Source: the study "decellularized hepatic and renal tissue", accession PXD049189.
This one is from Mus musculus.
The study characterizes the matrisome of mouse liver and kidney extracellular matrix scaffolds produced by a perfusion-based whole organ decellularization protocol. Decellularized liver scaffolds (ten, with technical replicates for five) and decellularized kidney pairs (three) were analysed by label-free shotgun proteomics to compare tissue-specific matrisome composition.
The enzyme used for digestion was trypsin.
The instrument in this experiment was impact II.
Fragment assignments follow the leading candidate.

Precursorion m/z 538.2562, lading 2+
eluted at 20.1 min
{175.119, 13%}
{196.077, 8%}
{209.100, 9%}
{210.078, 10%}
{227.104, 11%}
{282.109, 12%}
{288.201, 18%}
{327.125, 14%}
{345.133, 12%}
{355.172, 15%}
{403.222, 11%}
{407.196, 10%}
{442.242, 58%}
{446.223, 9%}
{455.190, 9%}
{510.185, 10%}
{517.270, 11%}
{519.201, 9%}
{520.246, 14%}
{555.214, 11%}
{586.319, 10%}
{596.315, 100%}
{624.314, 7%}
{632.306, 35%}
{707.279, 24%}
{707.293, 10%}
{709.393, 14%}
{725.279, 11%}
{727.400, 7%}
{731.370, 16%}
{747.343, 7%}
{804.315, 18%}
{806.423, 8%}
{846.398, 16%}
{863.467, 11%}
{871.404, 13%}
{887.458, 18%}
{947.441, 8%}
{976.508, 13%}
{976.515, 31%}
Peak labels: y1 175.119, y2 288.201, b3-H2O 327.125, y4 517.270, y5 632.306, y6 731.370, y7 846.398, y8 947.441
Top hit: QTDVDNDLR
Confidence: 99%
Lower-ranked matches: none close
PTMs: none; Molecular formula: C42H70N14O19; Theoretical neutral mass: 1074.4942 Da; Precursor mass error: +3.4 ppm; Cleavages seen: 7 of 8; Protein match: Fibrinogen gamma chain (Fgg, Q8VCM7); Position in protein: 58-66; Taxon: Mus musculus